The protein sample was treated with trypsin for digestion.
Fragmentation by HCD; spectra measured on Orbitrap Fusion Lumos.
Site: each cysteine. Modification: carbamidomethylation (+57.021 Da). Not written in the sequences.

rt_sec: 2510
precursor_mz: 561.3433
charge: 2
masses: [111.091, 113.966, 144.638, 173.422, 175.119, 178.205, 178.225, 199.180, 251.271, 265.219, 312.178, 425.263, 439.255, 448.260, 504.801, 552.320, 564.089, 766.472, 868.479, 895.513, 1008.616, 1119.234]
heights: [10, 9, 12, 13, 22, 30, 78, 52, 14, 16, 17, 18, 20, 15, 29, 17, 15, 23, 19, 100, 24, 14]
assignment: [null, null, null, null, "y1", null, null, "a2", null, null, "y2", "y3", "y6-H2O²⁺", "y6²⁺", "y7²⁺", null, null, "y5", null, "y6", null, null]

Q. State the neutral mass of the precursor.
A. 1120.672 Da, which is the difference m/z − 1.00728 multiplied by 2.

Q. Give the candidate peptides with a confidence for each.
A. IIEK(gg)VIHR - confident

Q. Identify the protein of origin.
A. DNA replication licensing factor MCM6 (MCM6, Q14566), residues 772 to 779.

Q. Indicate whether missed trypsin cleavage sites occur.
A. No, none.

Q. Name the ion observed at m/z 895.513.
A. m/z 895.513, ion y6, the last 6 residues (EKVIHR), charge 1+.